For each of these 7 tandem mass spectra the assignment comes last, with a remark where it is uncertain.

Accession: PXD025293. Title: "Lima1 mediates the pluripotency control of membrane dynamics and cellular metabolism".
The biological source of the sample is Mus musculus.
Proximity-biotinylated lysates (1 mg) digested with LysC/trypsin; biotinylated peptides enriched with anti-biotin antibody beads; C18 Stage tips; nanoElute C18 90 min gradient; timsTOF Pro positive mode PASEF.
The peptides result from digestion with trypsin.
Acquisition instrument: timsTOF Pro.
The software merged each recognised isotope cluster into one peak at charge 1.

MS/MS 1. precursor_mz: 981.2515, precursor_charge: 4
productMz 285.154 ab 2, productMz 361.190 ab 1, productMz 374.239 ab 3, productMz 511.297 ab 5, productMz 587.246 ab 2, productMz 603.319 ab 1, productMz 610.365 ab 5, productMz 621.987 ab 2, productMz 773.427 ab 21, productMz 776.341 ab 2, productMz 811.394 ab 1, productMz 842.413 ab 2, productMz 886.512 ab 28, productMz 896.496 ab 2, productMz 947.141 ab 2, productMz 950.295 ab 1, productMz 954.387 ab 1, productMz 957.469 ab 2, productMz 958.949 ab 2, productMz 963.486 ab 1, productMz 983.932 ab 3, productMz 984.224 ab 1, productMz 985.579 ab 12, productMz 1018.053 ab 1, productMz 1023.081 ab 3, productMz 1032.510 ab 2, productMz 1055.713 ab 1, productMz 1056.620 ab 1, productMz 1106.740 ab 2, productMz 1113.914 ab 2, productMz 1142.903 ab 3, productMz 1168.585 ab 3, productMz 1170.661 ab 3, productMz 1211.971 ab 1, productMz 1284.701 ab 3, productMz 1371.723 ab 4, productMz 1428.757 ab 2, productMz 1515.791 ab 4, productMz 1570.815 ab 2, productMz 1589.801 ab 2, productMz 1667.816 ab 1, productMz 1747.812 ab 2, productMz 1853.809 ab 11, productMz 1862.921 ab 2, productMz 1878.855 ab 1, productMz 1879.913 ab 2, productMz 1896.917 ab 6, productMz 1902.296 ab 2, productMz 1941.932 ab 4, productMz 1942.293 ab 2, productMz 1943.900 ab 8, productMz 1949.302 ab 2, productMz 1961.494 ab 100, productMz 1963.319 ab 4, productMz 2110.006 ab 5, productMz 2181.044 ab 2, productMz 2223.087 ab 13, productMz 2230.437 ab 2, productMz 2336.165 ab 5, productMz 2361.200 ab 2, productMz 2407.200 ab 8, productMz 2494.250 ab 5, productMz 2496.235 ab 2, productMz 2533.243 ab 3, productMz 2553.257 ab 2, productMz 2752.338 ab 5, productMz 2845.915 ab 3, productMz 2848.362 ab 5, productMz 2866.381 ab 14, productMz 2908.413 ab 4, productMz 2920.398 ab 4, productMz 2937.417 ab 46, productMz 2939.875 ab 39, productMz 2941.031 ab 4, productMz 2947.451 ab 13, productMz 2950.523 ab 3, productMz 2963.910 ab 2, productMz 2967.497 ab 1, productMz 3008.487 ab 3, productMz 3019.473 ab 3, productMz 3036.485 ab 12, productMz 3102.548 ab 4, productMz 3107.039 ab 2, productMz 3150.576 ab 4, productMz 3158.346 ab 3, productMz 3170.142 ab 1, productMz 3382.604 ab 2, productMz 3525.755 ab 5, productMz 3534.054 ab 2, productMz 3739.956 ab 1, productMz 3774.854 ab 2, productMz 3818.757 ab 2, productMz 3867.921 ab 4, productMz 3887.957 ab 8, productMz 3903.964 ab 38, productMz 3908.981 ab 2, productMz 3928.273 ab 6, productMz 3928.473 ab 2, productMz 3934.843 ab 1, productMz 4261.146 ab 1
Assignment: VNAIVWHHEHGSRPELSC[+57.0215]LLASGSNNAVIYVHNLK
Match confidence: confident
Explained peaks: b3 (285.154) | y3 (374.239) | y4 (511.297) | int. PELSC[+57.0215] (587.246) | y5 (610.365) | y6 (773.427) | y7 (886.512) | y8 (985.579) | y9 (1056.620) | b20++ (1168.585) | y10 (1170.661) | y11 (1284.701) | y12 (1371.723) | y13 (1428.757) | y14 (1515.791) | b16 (1862.921) | b34-NH3++ (1879.913) | p++ (1961.494) | b18 (2110.006) | b19 (2223.087) | b20 (2336.165) | b21 (2407.200) | b22 (2494.250) | b23-H2O (2533.243) | b25 (2752.338) | b26-H2O (2848.362) | b26 (2866.381) | b27-NH3 (2920.398) | b27 (2937.417) | y27-H2O (2947.451) | a28 (3008.487) | b28-NH3 (3019.473) | b28 (3036.485) | y28 (3102.548)

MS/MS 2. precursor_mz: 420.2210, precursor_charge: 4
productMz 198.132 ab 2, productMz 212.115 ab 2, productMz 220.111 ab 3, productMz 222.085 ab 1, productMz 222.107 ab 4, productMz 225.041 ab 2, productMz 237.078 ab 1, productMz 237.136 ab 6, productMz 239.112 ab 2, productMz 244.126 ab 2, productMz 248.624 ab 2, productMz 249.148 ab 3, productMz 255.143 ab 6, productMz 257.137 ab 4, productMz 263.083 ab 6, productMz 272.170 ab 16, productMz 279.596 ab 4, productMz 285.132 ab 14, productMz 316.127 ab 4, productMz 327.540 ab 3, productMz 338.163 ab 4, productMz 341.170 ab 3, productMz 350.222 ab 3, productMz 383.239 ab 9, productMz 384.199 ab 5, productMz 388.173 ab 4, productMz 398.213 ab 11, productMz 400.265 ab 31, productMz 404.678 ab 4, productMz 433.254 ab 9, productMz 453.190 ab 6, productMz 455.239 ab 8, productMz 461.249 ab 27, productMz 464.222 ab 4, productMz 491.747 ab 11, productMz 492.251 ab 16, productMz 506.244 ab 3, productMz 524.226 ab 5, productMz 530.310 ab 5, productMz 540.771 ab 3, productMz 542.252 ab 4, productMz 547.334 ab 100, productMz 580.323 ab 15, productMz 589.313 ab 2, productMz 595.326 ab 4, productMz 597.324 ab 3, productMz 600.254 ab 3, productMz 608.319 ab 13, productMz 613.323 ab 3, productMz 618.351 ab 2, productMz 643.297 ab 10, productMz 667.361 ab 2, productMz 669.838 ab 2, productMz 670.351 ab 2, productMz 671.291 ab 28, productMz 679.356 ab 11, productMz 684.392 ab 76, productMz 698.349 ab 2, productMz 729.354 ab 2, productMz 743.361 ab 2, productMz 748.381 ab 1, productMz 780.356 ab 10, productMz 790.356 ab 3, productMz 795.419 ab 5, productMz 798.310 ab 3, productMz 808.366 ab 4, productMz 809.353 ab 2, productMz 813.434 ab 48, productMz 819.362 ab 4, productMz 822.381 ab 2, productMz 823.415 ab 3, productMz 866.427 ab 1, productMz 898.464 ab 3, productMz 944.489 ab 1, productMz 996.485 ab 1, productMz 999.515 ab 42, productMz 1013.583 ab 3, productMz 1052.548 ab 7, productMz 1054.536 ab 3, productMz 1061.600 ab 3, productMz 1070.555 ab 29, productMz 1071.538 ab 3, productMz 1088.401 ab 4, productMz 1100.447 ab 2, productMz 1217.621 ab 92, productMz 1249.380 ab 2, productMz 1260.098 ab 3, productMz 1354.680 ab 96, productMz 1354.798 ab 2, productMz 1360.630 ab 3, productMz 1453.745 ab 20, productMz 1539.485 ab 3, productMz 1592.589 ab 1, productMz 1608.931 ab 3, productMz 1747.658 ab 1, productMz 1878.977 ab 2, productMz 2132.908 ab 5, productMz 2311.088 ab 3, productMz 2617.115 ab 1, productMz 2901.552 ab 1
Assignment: [-18.0106]-ELVHFAWEHFKPR
Match confidence: likely
Explained peaks: int. VH (237.136) | y2-NH3 (255.143) | int. HF-CO (257.137) | y2 (272.170) | int. HF (285.132) | int. WE (316.127) | y3-NH3 (383.239) | int. VHF (384.199) | y6-H2O++ (398.213) | y3 (400.265) | a4 (433.254) | int. WEH (453.190) | int. VHFA (455.239) | b4 (461.249) | y7-NH3++ (491.747) | int. AWEH (524.226) | y4-NH3 (530.310) | int. HFAW (542.252) | y4 (547.334) | a5 (580.323) | int. WEHF (600.254) | b5 (608.319) | y5-NH3 (667.361) | b6 (679.356) | y5 (684.392) | y6-H2O (795.419) | y6 (813.434) | y7 (999.515) | y8-H2O (1052.548) | y8 (1070.555) | y9 (1217.621) | y10 (1354.680) | y11 (1453.745)

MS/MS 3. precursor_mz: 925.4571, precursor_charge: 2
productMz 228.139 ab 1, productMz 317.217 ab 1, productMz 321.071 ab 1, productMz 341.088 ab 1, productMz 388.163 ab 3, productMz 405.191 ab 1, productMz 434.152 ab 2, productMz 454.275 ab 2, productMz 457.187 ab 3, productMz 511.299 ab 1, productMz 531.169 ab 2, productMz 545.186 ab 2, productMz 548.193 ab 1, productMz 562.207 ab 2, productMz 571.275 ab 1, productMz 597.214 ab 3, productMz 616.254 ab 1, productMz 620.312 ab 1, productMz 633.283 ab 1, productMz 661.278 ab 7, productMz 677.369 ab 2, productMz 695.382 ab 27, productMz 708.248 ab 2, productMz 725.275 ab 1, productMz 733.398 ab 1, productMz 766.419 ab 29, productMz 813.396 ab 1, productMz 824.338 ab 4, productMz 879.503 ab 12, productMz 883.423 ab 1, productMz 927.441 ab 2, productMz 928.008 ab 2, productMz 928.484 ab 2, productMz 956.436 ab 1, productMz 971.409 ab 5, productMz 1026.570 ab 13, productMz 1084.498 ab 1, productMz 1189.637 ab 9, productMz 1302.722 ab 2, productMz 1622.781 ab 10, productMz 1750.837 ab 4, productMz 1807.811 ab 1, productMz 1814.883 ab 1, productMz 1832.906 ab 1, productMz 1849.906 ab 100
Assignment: VQC[+57.0215]C[+57.0215]LYFIAPSGHGLK
Match confidence: confident
Explained peaks: y3 (317.217) | int. C[+57.0215]C[+57.0215] (321.071) | b3 (388.163) | int. C[+57.0215]C[+57.0215]L (434.152) | y4 (454.275) | y5 (511.299) | b4-NH3 (531.169) | b4 (548.193) | int. QC[+57.0215]C[+57.0215]L (562.207) | int. C[+57.0215]C[+57.0215]LY (597.214) | a5 (633.283) | b5 (661.278) | y7-H2O (677.369) | y7 (695.382) | y8 (766.419) | b6 (824.338) | y9 (879.503) | b7 (971.409) | y10 (1026.570) | b8 (1084.498) | y11 (1189.637) | y12 (1302.722) | y14 (1622.781) | y15 (1750.837) | p (1849.906)

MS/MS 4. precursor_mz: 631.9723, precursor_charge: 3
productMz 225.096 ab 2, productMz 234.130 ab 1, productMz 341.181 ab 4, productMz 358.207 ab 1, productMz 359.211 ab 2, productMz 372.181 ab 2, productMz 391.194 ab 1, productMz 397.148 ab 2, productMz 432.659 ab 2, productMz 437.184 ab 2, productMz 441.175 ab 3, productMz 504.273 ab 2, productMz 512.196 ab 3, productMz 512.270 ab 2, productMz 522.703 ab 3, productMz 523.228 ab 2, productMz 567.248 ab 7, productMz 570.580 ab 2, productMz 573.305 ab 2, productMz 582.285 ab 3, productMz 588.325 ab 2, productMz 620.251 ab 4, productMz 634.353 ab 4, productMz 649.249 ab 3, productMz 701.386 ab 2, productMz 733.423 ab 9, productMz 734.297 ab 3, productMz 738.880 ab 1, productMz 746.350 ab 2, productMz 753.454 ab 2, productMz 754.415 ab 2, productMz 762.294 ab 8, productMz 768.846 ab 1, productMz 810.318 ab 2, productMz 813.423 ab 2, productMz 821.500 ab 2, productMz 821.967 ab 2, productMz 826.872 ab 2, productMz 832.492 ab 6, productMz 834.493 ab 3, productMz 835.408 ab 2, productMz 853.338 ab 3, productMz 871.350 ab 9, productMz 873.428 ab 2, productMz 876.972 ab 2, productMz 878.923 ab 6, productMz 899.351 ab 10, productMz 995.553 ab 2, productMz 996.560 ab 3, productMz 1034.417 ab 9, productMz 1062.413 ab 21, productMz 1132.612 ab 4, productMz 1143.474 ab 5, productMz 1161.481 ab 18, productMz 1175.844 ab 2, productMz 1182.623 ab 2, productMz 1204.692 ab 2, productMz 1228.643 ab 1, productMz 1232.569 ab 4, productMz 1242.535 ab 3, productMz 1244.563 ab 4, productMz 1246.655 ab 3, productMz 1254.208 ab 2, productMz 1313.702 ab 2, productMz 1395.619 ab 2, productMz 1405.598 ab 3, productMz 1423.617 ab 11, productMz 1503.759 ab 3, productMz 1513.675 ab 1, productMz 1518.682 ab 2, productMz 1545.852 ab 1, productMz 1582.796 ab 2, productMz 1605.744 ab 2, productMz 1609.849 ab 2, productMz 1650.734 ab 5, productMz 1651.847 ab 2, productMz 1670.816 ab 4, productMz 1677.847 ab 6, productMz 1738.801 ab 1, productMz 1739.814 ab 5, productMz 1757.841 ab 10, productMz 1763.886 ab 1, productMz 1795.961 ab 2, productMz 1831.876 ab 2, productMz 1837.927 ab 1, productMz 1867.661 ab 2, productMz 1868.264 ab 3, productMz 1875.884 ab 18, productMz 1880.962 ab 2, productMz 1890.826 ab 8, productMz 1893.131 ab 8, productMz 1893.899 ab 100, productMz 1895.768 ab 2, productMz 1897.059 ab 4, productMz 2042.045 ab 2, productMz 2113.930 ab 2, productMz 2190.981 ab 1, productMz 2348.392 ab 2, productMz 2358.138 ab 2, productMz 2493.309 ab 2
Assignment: HSGDNHGGHYVVYLNPK
Match confidence: confident
Explained peaks: b2 (225.096) | y3-NH3 (341.181) | y3 (358.207) | int. YLN (391.194) | b4 (397.148) | b9-H2O++ (441.175) | b10-H2O++ (522.703) | y5 (634.353) | y6 (733.423) | a8 (734.297) | b8 (762.294) | b14++ (768.846) | y7 (832.492) | y15++ (835.408) | a9 (871.350) | y16++ (878.923) | b9 (899.351) | y8 (995.553) | y8 isotope (996.560) | a10 (1034.417) | b10 (1062.413) | y9 (1132.612) | b11-H2O (1143.474) | b11 (1161.481) | b12-H2O (1242.535) | y11 (1246.655) | a13 (1395.619) | b13-H2O (1405.598) | b13 (1423.617) | b14-H2O (1518.682) | b15 (1650.734) | y16-NH3 (1739.814) | p (1893.899)

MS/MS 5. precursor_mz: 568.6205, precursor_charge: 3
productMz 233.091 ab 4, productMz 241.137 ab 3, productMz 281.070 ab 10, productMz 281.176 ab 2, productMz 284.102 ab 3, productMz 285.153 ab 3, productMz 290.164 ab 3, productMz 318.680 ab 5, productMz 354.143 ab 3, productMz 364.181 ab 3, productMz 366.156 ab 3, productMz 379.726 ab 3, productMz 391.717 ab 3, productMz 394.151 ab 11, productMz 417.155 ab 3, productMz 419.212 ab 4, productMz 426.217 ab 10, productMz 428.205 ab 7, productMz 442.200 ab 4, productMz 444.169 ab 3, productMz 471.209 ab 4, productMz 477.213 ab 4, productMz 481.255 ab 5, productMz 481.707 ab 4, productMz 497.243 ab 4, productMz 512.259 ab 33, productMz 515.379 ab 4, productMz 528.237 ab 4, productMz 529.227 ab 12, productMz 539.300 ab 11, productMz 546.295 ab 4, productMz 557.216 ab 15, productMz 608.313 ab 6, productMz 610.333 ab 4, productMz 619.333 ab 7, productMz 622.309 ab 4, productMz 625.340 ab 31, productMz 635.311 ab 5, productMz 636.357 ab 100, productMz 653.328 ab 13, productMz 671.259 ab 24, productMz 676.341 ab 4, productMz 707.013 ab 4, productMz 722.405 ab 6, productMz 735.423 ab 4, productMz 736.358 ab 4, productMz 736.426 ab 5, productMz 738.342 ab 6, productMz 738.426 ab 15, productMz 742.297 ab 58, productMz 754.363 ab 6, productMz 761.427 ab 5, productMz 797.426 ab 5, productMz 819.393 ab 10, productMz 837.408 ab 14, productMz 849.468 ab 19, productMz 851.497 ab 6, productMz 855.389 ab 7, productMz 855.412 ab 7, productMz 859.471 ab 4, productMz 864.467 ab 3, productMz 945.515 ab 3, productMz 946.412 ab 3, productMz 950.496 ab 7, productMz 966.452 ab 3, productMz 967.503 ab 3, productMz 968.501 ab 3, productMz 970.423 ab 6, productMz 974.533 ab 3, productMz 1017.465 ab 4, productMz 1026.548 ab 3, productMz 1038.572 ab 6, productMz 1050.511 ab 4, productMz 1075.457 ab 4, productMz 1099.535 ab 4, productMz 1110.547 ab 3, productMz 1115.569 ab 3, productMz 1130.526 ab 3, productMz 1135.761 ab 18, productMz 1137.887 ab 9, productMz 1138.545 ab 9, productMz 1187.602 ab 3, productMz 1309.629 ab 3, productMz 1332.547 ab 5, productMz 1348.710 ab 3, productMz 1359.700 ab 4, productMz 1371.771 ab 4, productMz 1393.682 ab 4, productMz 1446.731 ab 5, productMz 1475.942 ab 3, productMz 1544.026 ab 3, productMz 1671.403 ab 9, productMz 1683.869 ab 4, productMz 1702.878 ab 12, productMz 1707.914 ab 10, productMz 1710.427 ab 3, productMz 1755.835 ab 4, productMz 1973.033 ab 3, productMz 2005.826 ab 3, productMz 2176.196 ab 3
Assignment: C[+39.9949]HLYNALNVPLHNR
Match confidence: likely
Explained peaks: b2 (281.070) | y5++ (318.680) | a3 (366.156) | b3 (394.151) | y3 (426.217) | y4 (539.300) | b4 (557.216) | y5-NH3 (619.333) | y5 (636.357) | b5 (671.259) | y6 (735.423) | b6 (742.297) | y7 (849.468) | b7 (855.389) | y8-NH3 (945.515)

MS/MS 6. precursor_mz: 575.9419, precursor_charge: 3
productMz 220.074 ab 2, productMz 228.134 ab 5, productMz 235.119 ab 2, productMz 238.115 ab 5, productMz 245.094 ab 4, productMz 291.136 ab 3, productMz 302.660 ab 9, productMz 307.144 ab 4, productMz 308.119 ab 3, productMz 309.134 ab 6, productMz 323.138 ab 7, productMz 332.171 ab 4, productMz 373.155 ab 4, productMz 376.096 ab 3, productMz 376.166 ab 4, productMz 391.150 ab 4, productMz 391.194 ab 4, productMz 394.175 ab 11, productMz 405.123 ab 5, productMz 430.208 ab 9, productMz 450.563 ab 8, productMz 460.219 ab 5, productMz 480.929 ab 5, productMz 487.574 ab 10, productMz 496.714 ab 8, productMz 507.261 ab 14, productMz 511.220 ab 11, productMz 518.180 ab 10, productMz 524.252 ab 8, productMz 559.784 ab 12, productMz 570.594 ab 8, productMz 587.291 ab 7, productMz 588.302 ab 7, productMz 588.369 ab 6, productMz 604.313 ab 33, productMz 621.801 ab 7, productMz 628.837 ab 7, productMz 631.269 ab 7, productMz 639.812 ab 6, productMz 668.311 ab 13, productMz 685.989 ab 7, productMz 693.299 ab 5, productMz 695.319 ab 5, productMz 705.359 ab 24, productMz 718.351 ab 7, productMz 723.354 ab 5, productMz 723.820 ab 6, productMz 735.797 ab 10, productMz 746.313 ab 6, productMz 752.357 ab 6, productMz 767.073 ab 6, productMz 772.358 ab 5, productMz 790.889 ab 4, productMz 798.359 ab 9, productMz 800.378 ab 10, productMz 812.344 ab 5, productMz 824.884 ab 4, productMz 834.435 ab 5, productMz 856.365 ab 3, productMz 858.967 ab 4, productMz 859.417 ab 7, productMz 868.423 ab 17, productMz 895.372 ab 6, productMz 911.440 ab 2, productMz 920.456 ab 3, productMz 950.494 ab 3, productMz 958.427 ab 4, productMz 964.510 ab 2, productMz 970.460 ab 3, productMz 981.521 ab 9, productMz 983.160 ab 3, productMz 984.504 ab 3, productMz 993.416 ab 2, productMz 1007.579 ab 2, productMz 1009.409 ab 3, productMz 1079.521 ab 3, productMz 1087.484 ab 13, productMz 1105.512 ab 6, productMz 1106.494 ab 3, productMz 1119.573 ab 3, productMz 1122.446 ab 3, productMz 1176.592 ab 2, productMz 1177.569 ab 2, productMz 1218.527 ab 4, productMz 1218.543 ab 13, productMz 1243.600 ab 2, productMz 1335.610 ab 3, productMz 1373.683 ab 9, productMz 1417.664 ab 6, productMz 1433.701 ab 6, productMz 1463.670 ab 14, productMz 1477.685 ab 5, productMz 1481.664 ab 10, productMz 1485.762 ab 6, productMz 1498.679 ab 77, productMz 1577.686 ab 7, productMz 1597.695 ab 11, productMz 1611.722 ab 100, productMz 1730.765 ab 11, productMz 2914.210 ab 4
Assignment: LNYC[+57.0215]GHIYTPISC[+57.0215]K
Match confidence: confident
Explained peaks: b2 (228.134) | y5++ (302.660) | y2 (307.144) | b6++ (373.155) | y3-H2O (376.166) | b3 (391.194) | y3 (394.175) | y4 (507.261) | int. YC[+57.0215]GH (518.180) | y9++ (559.784) | y5-NH3 (587.291) | y10++ (588.302) | y5 (604.313) | y11++ (668.311) | y6 (705.359) | y13-NH3++ (798.359) | y7 (868.423) | y8 (981.521) | y11 (1335.610) | y12-NH3 (1481.664) | y12 (1498.679)

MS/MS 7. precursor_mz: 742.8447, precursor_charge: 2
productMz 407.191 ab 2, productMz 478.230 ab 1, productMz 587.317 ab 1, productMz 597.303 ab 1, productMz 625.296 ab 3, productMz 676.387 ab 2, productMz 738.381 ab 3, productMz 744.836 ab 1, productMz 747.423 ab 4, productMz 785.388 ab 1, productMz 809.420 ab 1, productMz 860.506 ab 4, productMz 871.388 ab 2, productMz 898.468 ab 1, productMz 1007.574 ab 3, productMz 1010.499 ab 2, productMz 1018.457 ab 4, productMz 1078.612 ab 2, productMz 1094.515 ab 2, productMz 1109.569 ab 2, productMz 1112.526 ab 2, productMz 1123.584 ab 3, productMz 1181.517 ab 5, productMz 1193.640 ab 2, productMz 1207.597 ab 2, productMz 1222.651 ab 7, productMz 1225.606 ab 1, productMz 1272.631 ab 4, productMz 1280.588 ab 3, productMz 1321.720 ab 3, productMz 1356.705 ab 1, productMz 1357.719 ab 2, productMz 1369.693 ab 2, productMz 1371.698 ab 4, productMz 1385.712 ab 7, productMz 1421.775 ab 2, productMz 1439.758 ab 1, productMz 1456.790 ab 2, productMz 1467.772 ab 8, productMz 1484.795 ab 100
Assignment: GFVYFQSHDAADK
Match confidence: likely
Explained peaks: y8 (871.388) | y9 (1018.457) | y10 (1181.517) | y11 (1280.588)